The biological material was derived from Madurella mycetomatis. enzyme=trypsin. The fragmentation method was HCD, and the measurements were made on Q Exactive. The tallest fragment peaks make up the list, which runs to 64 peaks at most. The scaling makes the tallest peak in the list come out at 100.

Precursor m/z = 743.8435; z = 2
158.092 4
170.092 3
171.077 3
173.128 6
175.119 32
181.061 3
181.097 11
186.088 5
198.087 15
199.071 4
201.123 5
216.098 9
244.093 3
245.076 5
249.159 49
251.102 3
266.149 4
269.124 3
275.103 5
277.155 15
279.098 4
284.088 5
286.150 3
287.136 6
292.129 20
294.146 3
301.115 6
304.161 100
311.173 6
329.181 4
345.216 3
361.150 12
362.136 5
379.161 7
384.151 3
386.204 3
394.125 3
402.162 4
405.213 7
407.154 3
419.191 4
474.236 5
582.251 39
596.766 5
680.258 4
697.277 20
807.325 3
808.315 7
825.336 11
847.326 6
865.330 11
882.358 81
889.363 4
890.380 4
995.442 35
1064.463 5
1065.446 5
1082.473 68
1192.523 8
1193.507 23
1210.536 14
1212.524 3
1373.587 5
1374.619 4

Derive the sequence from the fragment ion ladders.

Precursor record: m/z 743.8435 | charge 2+ | neutral mass 1485.672 Da.

The y ladder begins at 19.018 (water plus a proton) and is read from the C-terminus:
y1 175.119: +156.101 = R
y2 304.161: +129.042 = E
y3 419.191: +115.030 = D
y4 582.251: +163.060 = Y
y5 697.277: +115.026 = D
y6 825.336: +128.059 = Q
y7 882.358: +57.022 = G
y8 995.442: +113.084 = L/I
y9 1082.473: +87.031 = S
y10 1210.536: +128.063 = Q
y11 1373.587: +163.051 = Y
Last y -> MH+ (whole peptide): 113.09 = L/I

We read the b series from the N-terminus, starting from a proton (1.007):
b2 277.155: +276.148 = a mass that would fit L/I + Y
b3 405.213: +128.058 = Q

Peptide: IYQSLGQDYDER | calculated mass: 1485.674 Da. The masses do not tell L from I, so that choice is not read from the ladders.

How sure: confident
Assignments:
158.092 y1-NH3
173.128 internal SL-CO
175.119 y1
186.088 internal GQ
198.087 internal QS-H2O
201.123 internal SL
216.098 internal QS
244.093 internal QD
245.076 internal DE
249.159 a2
251.102 internal DY-CO
277.155 b2
279.098 internal DY
286.150 y2-H2O
287.136 y2-NH3
292.129 internal YQ
301.115 internal GQD
304.161 y2
311.173 internal QSL-H2O
329.181 internal QSL
361.150 internal YQS-H2O
379.161 internal YQS
386.204 internal QSLG
394.125 internal DYD
402.162 y3-NH3
405.213 b3
407.154 internal QDY
419.191 y3
474.236 b4-H2O
582.251 y4
596.766 y10-H2O(2+)
680.258 y5-NH3
697.277 y5
807.325 y6-H2O
808.315 y6-NH3
825.336 y6
865.330 y7-NH3
882.358 y7
995.442 y8
1064.463 y9-H2O
1065.446 y9-NH3
1082.473 y9
1192.523 y10-H2O
1193.507 y10-NH3
1210.536 y10
1373.587 y11